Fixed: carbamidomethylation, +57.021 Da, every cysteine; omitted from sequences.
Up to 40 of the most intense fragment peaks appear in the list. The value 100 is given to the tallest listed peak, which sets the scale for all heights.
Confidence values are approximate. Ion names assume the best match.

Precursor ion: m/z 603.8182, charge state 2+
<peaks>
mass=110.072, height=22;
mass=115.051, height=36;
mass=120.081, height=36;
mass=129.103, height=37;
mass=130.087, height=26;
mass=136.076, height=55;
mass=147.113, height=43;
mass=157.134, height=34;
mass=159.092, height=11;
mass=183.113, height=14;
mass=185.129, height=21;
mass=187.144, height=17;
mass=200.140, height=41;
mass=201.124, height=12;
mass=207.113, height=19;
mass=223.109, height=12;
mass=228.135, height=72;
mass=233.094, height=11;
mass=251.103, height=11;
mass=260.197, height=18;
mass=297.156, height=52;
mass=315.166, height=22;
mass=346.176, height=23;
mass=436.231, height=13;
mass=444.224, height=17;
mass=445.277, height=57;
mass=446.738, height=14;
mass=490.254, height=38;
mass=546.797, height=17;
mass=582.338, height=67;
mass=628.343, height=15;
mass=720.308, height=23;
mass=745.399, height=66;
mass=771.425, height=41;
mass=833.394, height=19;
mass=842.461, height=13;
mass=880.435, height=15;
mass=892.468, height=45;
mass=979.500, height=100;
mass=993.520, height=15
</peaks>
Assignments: y8 (979.500); b2 (228.135); y5 (582.338); y6 (745.399); y4 (445.277); immonium Y (136.076); b3-H2O (297.156); y7 (892.468); y1 (147.113); a2 (200.140); y8++ (490.254); y1-H2O (129.103); immonium F (120.081); b1 (115.051); y1-NH3 (130.087); immonium H (110.072); b3 (315.166); y2 (260.197); b4-H2O (444.224); y9++ (546.797); y7++ (446.738); internal LS-H2O (183.113); internal HGQI (436.231); internal LS (201.124)
Peptide: (+43.01)-ALSFYHGQIK (highly likely, 90%)
Formula: C56H83N15O15
Theoretical neutral mass: 1205.6193 Da
Cleavages seen: 8 of 9
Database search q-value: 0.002
Source protein: Uncharacterized protein LOC116286621 (LOC116286621, A0A6P8GZW3)
Observed mass: 1205.622 Da
Residues whose order the peaks leave open: G7-Q8

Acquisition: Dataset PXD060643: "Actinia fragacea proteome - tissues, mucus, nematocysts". Sample organism: Actinia fragacea. Experimental condition: extract: SDT buffer protein extract, trypsin digest. Cleavage enzyme: trypsin. For these measurements the instrument was Q Exactive HF and fragmentation was done by HCD.